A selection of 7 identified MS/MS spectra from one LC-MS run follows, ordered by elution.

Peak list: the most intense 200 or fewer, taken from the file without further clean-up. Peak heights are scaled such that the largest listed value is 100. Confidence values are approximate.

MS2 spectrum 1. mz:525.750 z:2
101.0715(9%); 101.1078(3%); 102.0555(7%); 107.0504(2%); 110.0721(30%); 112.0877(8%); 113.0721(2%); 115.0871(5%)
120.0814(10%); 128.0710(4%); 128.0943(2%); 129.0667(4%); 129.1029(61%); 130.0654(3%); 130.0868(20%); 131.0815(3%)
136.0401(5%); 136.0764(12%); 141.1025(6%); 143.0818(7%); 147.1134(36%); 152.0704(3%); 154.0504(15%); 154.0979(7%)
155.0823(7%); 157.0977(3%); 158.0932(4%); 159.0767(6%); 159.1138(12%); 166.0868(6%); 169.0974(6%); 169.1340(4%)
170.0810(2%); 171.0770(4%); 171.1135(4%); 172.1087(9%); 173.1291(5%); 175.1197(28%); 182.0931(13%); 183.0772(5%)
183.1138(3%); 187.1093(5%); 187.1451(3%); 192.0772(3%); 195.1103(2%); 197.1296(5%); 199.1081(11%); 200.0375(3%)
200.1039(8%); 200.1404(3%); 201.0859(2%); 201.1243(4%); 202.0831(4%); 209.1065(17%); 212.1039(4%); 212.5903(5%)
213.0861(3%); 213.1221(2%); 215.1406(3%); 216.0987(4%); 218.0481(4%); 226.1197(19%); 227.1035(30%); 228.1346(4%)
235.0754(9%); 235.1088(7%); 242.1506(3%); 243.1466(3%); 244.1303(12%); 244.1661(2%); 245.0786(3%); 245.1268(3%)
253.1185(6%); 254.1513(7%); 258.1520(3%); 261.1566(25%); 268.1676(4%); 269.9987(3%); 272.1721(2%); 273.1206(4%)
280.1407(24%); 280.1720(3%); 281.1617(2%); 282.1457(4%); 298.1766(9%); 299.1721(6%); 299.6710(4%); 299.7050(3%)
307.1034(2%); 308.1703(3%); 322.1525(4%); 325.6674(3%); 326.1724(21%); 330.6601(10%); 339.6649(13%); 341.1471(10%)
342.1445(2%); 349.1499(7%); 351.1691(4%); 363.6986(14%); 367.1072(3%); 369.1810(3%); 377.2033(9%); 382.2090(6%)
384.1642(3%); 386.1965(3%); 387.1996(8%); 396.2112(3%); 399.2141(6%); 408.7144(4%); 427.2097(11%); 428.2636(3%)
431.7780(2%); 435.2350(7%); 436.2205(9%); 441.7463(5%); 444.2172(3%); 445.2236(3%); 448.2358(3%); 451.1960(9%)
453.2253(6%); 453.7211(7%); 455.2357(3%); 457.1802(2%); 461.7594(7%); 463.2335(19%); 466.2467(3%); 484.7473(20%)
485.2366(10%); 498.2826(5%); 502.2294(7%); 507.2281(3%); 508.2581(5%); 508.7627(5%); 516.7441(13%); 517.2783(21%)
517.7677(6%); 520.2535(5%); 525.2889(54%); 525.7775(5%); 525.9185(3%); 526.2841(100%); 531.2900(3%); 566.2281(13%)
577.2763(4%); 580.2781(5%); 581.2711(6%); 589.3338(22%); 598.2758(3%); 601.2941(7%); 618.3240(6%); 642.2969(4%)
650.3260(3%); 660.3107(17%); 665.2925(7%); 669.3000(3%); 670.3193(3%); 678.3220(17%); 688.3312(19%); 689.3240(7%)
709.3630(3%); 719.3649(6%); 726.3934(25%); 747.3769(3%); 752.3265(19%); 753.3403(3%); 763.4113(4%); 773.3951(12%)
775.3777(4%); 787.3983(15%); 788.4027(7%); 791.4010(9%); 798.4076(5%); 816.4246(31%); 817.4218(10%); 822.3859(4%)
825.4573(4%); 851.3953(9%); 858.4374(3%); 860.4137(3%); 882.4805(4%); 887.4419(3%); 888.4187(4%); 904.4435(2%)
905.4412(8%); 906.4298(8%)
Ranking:
* QAVSVDEM(ox)R (90%)
Observed mass: 1049.485 Da | Order taken from the database: Q1-A2
Labelled peaks: 101.07 a1; 102.06 imm(E); 112.09 imm(R-NH3); 158.09 y1-NH3; 172.11 a2; 175.12 y1; 182.09 b2-H2O; 183.08 b2-NH3; 200.10 b2; 281.16 b3-H2O; 282.15 b3-NH3; 299.17 b3; 322.15 y2; 369.18 b4-NH3; 387.20 y3-CH4SO; 451.20 y3; 502.23 y4-CH4SO; 516.74 prec-H2O²⁺; 566.23 y4; 601.29 y5-CH4SO; 665.29 y5; 688.33 y6-CH4SO; 752.33 y6; 787.40 y7-CH4SO; 788.40 y7-CH4SO 13C; 851.40 y7; 858.44 y8-CH4SO

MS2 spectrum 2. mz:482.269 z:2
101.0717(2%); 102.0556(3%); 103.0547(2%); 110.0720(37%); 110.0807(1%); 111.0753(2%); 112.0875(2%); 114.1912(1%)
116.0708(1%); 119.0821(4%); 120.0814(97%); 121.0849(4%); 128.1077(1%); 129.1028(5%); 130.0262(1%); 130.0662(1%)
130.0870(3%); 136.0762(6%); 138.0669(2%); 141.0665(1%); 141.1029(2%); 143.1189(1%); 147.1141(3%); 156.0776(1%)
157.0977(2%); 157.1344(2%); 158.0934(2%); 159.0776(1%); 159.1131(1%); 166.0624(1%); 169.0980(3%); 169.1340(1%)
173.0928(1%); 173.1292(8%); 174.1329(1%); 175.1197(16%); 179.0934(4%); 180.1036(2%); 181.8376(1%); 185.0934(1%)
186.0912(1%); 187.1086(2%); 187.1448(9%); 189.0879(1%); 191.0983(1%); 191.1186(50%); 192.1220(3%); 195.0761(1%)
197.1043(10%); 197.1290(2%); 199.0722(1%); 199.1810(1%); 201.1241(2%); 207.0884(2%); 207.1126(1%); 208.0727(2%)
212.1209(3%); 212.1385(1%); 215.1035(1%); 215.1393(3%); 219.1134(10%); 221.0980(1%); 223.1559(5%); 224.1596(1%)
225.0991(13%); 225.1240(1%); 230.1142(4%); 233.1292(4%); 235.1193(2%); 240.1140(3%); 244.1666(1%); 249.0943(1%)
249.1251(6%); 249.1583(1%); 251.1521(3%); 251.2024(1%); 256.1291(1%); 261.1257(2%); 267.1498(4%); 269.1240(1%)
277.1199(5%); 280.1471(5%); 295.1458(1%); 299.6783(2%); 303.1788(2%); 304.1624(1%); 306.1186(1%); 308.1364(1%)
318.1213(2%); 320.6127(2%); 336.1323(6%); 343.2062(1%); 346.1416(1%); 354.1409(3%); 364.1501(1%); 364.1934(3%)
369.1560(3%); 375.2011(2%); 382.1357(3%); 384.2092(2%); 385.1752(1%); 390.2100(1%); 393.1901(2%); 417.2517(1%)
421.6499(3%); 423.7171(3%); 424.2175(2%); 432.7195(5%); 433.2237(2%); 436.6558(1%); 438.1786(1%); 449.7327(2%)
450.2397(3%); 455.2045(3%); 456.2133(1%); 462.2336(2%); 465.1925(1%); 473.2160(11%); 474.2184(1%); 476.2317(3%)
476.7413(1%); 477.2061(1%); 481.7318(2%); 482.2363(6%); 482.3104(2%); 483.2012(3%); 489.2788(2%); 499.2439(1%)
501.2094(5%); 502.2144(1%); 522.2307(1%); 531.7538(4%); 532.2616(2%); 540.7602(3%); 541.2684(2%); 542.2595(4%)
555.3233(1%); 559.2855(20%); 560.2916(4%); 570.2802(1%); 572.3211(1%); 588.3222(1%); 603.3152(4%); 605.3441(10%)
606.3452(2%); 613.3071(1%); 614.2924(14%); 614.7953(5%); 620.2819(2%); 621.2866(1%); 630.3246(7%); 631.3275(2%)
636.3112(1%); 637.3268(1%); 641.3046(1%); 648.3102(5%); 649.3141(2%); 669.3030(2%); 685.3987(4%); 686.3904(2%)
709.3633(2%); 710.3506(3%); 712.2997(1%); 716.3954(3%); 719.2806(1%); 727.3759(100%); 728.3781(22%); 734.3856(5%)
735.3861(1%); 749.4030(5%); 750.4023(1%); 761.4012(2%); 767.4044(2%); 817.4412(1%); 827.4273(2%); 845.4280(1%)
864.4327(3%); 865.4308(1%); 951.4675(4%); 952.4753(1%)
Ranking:
* TILM(ox)VTNR (90%)
Observed mass: 962.523 Da | Order taken from the database: T1-I2, T6-N7
Labelled peaks: 112.09 imm(R-NH3); 158.09 y1-NH3; 175.12 y1; 187.14 a2; 197.13 b2-H2O; 215.14 b2; 343.21 y6-CH4SO²⁺; 375.20 y6²⁺; 390.21 y3; 489.28 y4; 636.31 y5; 685.40 y6-CH4SO; 749.40 y6; 750.40 y6 13C

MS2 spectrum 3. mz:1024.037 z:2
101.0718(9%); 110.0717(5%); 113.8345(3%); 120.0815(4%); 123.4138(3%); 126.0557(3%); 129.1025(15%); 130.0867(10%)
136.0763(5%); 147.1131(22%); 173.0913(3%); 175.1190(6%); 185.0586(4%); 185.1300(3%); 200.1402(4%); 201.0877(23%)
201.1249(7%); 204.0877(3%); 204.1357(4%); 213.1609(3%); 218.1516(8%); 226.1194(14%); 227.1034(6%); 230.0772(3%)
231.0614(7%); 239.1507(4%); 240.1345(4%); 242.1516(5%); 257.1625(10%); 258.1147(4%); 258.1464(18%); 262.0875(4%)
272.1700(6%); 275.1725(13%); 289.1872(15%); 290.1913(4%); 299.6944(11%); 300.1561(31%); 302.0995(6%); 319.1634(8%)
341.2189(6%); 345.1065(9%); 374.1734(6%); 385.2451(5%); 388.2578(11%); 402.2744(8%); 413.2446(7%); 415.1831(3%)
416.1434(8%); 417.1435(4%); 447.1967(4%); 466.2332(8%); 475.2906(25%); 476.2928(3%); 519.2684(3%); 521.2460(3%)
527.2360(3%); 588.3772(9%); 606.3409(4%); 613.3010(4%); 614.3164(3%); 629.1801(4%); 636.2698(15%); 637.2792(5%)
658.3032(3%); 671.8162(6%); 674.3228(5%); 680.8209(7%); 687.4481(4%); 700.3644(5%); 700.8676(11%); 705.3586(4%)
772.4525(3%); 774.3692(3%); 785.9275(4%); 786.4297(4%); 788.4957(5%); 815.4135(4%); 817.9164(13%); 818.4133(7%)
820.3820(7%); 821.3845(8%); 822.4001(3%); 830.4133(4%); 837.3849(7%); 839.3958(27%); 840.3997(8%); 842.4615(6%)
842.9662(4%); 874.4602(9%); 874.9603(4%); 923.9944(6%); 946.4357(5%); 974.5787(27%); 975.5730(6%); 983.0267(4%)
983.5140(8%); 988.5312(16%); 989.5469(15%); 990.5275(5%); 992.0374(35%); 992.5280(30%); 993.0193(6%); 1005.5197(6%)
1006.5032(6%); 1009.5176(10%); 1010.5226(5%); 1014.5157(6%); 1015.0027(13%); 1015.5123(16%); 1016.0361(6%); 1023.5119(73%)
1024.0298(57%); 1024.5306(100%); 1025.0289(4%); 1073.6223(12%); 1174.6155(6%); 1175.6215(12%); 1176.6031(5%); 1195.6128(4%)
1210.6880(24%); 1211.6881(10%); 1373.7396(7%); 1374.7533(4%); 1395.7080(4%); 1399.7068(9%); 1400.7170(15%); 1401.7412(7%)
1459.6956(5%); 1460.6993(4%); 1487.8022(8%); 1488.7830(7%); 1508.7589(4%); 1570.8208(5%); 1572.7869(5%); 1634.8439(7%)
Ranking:
* AEVIM(ox)NYHVGETVLSLQK (99%)
Observed mass: 2046.059 Da | Order taken from the database: V9-E11
Labelled peaks: 101.07 imm(Q); 110.07 imm(H); 129.10 y1-H2O; 130.09 y1-NH3; 136.08 imm(Y); 147.11 y1; 173.09 a2; 201.09 b2; 257.16 y2-H2O; 258.15 y2-NH3; 275.17 y2; 300.16 b3; 385.25 a4; 388.26 y3; 413.24 b4; 475.29 y4; 476.29 y4 13C; 588.38 y5; 671.82 b12-H2O²⁺; 674.32 b6; 680.82 b12²⁺; 687.45 y6; 788.50 y7; 817.92 y14²⁺; 818.41 y14²⁺ 13C; 830.41 b15²⁺; 837.38 b7; 842.46 y15-CH4SO²⁺; 842.97 y15-CH4SO²⁺ 13C; 874.46 y15²⁺; 874.96 y15²⁺ 13C; 923.99 y16²⁺; 988.53 y17²⁺; 992.04 prec-CH4SO²⁺; 1009.52 b9-CH4SO; 1010.52 b9-CH4SO 13C; 1024.03 prec²⁺; 1024.53 prec²⁺ 13C; 1025.03 prec²⁺ 13C2; 1073.62 y10; 1210.69 y11; 1211.69 y11 13C; 1373.74 y12; 1374.75 y12 13C; 1395.71 b13-CH4SO; 1459.70 b13; 1460.70 b13 13C; 1487.80 y13; 1572.79 b14; 1634.84 y14

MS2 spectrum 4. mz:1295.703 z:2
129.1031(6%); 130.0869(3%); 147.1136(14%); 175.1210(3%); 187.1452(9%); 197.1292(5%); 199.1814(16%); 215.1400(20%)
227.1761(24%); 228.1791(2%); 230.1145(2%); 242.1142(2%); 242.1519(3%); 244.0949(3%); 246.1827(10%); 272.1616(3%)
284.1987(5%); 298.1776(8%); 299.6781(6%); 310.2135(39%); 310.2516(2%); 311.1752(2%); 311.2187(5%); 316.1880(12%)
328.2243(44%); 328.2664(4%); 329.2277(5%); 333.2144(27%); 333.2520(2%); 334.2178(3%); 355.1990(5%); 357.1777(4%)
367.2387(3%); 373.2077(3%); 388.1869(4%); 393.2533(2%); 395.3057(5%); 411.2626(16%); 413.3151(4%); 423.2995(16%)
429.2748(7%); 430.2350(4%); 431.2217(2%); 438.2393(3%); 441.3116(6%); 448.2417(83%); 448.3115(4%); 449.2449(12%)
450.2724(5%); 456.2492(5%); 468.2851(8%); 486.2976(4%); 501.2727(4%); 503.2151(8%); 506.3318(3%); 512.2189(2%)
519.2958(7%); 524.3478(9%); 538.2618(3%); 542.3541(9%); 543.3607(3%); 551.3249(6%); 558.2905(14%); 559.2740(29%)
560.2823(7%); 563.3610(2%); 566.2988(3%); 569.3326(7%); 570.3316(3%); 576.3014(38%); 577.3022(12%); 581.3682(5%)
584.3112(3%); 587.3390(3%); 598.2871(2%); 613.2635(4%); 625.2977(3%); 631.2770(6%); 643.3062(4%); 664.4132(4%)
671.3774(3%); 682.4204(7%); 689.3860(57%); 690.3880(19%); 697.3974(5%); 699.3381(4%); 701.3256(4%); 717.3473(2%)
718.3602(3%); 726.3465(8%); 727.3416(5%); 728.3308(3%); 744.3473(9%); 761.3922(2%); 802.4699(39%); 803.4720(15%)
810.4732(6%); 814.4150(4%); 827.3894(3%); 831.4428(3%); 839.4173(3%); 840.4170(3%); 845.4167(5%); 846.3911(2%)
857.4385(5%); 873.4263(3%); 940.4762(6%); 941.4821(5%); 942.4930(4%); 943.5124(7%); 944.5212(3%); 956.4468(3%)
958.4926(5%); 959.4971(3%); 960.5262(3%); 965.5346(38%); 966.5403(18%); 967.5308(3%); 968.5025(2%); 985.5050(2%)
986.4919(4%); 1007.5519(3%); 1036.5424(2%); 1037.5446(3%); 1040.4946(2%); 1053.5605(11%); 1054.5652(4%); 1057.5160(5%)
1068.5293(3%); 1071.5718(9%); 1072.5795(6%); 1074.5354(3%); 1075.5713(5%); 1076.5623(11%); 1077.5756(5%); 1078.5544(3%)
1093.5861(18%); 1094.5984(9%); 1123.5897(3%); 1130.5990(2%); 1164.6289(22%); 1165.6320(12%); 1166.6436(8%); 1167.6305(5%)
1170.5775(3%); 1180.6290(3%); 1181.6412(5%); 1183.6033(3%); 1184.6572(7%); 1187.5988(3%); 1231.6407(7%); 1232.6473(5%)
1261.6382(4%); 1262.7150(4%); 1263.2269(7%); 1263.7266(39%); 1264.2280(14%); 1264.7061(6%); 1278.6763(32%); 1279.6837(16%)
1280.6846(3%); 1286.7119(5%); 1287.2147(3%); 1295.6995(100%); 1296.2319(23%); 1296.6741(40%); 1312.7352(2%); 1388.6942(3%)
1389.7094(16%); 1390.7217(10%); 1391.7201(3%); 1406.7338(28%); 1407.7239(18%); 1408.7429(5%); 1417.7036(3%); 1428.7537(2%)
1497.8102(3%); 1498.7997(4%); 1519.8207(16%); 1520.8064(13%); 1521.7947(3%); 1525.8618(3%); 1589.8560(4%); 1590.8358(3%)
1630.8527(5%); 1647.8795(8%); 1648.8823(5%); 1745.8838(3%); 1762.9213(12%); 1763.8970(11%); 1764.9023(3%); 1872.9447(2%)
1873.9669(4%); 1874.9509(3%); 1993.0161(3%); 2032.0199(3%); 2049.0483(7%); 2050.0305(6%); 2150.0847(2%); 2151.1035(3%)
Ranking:
* IITITGTQDQIQNAQYLLQNSVK with an M+1 precursor (90%)
Observed mass: 2589.391 Da (M+1 peak) | Order taken from the database: G6-D9, Q12-N20
Labelled peaks: 129.10 y1-H2O; 130.09 y1-NH3; 147.11 y1; 199.18 a2; 227.18 b2; 228.18 b2 13C; 246.18 y2; 272.16 internal ITG; 310.21 b3-H2O; 311.22 b3-H2O 13C; 316.19 y3-NH3; 328.22 b3; 329.23 b3 13C; 333.21 y3; 334.22 y3 13C; 357.18 internal DQI; 373.21 internal TITG; 388.19 internal TGTQ; 413.32 a4; 423.30 b4-H2O; 429.27 internal ITIT; 430.24 y4-NH3; 441.31 b4; 524.35 b5-H2O; 542.35 b5; 543.36 b5 13C; 558.29 y5-NH3; 581.37 b6-H2O; 671.38 y6-NH3; 682.42 b7-H2O; 810.47 b8-H2O; 943.51 b9; 944.52 b9 13C; 1053.56 b10-H2O; 1054.57 b10-H2O 13C; 1071.57 b10; 1072.58 b10 13C; 1167.63 b11-NH3; 1184.66 b11; 1872.94 y16-NH3

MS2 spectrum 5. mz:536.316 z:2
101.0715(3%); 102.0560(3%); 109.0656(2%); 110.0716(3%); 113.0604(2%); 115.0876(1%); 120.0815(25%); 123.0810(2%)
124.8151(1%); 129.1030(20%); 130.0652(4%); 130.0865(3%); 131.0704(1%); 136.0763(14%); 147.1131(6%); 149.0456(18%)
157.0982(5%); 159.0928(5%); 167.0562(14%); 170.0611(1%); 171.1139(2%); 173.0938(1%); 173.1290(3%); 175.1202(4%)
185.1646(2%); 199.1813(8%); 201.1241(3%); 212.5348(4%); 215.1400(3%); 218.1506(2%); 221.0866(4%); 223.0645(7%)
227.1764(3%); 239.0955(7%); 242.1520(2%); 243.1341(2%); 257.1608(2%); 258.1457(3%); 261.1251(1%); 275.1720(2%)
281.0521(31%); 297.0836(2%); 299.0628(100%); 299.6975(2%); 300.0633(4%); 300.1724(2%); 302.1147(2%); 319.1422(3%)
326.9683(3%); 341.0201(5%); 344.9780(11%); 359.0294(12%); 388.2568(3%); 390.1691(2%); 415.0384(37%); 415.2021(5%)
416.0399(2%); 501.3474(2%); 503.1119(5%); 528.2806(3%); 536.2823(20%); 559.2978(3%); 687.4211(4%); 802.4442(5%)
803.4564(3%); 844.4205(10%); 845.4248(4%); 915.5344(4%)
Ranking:
* GVLDWLIQK (90%)
Observed mass: 1070.617 Da | Order taken from the database: G1-V2, W5-L6
Labelled peaks: 101.07 imm(Q); 129.10 a2; 130.09 y1-NH3; 147.11 y1; 157.10 b2; 159.09 imm(W); 257.16 y2-H2O; 258.15 y2-NH3; 275.17 y2; 388.26 y3; 687.42 y5; 802.44 y6; 915.53 y7

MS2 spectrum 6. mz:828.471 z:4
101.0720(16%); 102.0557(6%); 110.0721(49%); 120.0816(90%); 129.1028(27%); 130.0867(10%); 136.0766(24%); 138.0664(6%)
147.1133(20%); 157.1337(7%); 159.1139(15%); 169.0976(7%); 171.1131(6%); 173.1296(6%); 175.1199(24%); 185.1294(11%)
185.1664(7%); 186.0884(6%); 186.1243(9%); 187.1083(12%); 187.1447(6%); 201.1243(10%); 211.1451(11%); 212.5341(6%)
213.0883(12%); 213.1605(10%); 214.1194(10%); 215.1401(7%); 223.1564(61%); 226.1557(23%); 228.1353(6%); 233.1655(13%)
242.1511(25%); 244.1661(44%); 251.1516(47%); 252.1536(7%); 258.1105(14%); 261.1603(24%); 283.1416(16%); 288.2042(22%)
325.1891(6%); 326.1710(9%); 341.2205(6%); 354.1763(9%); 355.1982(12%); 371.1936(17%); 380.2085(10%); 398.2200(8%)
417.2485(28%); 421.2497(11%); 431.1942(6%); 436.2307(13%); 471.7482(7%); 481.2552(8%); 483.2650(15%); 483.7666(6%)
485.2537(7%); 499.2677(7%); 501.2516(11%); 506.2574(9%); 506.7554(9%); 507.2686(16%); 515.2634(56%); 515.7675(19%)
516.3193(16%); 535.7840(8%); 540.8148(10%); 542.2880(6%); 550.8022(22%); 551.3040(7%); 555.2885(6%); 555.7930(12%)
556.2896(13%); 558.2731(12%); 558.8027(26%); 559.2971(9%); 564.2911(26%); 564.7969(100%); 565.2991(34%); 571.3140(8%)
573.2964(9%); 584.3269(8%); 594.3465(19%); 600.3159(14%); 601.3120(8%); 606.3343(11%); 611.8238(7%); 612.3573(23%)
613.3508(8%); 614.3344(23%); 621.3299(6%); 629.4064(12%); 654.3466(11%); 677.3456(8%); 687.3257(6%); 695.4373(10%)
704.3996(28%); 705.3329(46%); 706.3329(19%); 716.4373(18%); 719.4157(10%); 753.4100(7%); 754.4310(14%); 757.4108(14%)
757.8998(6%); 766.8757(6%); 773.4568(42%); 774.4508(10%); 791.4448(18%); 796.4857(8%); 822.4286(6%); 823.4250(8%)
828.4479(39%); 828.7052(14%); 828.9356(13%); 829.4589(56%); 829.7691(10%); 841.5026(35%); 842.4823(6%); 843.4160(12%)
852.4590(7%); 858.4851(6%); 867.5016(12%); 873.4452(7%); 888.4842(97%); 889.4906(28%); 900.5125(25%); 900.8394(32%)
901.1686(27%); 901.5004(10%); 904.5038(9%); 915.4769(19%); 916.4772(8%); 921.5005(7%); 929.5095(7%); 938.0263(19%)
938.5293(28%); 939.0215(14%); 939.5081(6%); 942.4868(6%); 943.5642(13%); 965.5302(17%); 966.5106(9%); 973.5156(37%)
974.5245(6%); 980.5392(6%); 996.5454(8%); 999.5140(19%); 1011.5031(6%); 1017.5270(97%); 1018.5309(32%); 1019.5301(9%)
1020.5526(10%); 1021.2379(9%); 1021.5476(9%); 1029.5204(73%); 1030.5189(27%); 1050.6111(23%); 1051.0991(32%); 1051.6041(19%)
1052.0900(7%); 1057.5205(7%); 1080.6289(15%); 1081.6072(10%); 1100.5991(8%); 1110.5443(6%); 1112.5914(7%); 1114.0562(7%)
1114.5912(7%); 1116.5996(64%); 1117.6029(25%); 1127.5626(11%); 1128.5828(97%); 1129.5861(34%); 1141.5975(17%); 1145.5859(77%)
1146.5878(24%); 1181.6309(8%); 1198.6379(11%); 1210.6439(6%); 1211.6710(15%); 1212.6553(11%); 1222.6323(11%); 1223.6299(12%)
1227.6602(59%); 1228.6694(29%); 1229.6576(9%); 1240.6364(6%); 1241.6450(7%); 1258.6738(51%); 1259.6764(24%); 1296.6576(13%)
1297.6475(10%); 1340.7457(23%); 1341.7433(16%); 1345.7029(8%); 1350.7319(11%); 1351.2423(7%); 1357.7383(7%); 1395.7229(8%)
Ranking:
* HIFTIPGQAFVPKPEVDVGVVHFTPLIQPK (90%)
Observed mass: 3309.855 Da | Order taken from the database: H1-I2, P6-A9, P12-K13, P14-V21, P25-I27
Labelled peaks: 101.07 imm(Q); 102.06 imm(E); 110.07 imm(H); 120.08 imm(F); 129.10 y1-H2O; 130.09 y1-NH3; 147.11 y1; 223.16 a2; 226.16 y2-H2O; 244.17 y2; 251.15 b2; 252.15 b2 13C; 283.14 internal PGQ; 326.17 internal PEV; 354.18 internal PGQA; 355.20 y3-NH3; 371.19 internal VDVG; 380.21 b3-H2O; 398.22 b3; 481.26 b4-H2O; 483.27 b9²⁺; 483.77 b9²⁺ 13C; 485.25 internal VHFT; 499.27 b4; 540.81 y9²⁺; 594.35 b5-H2O; 600.32 internal PGQAFV; 606.33 b11²⁺; 612.36 b5; 695.44 y6; 796.49 y7; 900.51 y25³⁺; 900.84 y25³⁺ 13C; 901.17 y25³⁺ 13C2; 901.50 y25³⁺ 13C3; 929.51 y17-NH3²⁺; 938.03 y17²⁺; 938.53 y17²⁺ 13C; 943.56 y8; 965.53 b9; 980.54 b27³⁺; 1050.61 y19²⁺; 1080.63 y9; 1112.59 b10; 1211.67 b11

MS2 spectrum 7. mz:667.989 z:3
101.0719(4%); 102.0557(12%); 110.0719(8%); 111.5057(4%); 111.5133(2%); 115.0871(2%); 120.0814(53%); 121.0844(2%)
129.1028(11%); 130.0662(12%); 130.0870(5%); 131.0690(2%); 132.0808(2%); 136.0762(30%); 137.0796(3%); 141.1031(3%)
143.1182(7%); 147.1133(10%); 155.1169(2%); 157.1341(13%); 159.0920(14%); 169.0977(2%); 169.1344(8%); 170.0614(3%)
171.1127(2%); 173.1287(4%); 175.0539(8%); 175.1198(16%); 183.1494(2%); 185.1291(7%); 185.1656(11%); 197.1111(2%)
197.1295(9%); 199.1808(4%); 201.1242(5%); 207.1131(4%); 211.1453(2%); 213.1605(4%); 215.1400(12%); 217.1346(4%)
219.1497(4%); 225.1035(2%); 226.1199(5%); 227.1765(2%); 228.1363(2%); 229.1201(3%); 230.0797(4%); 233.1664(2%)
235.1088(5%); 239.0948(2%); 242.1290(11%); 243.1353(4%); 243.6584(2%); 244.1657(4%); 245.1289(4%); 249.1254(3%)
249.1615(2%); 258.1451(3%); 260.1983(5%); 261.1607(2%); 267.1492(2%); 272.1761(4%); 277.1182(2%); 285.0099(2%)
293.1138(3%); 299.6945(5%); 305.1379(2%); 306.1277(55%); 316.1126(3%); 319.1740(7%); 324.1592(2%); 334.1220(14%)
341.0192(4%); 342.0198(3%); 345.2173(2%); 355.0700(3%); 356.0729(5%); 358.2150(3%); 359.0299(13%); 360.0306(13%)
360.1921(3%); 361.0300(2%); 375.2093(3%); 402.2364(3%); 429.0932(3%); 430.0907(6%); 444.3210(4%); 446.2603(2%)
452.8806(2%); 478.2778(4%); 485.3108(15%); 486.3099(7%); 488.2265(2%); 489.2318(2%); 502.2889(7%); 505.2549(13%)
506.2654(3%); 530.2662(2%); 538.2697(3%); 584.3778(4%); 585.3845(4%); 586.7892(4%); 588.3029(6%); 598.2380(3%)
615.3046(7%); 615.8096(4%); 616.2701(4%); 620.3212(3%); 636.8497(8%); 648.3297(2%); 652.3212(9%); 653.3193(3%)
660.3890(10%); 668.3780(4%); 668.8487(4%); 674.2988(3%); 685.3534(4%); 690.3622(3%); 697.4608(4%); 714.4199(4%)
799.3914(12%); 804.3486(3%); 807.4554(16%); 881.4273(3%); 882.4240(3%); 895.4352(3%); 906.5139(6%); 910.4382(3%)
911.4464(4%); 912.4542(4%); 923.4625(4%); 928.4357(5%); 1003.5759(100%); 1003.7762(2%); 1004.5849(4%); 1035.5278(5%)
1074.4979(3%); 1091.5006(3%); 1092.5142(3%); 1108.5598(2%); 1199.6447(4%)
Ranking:
* VPYVEPPEYEFFWGSR (99%)
Observed mass: 2000.945 Da | Order taken from the database: V1-P2, V4-E5, P7-E8, G14-S15
Labelled peaks: 102.06 imm(E); 120.08 imm(F); 121.08 imm(F) 13C; 136.08 imm(Y); 137.08 imm(Y) 13C; 159.09 imm(W); 169.13 a2; 175.12 y1; 197.13 b2; 245.13 y2-NH3; 319.17 y3; 324.16 internal EPP; 360.19 b3; 488.23 y4-NH3; 505.25 y4; 588.30 b5; 652.32 y5; 653.32 y5 13C; 685.35 b6; 799.39 y6; 911.45 b8; 912.45 b8 13C; 928.44 y7; 1091.50 y8

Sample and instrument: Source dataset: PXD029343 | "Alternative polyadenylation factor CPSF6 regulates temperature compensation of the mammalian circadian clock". Source organism: Homo sapiens. The sample: strain: U-2 OS; material: cells. The peptides result from digestion with trypsin. Fragmentation: HCD; instrument: Q Exactive HF.